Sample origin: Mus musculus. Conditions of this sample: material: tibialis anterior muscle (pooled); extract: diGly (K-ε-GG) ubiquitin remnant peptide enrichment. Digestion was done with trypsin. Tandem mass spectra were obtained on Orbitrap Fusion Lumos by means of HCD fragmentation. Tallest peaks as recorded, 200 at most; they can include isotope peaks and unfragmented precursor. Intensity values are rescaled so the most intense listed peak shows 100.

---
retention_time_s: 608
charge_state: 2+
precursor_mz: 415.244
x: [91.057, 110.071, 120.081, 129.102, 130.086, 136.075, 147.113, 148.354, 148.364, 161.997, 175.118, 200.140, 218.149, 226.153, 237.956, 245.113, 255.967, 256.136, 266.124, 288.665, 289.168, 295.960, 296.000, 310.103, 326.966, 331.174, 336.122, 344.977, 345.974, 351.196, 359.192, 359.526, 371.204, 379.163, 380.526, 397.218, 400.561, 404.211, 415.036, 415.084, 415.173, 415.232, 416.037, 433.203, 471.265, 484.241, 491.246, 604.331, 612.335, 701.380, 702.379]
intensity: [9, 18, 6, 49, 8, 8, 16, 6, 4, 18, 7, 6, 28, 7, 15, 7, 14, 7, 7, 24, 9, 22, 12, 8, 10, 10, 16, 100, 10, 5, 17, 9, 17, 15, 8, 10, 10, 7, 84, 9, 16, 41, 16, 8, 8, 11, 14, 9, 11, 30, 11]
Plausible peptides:
1. KPISADAK: 0.99
Elemental formula: C36H64N10O12
Calculated mass: 828.4705 Da
Bond coverage: 6 of 7
Species: Mus musculus
Annotation: 147.113 [y1+], 218.149 [y2+], 404.211 [y4+], 491.246 [y5+], 604.331 [y6+], 701.380 [y7+], 351.196 [y7++], 226.153 [b2+], 612.335 [b6+], 129.102 [y1-H2O+], 130.086 [y1-NH3+], 200.140 [y2-H2O+], 484.241 [internal PISAD], 702.379 [y7+ isotope]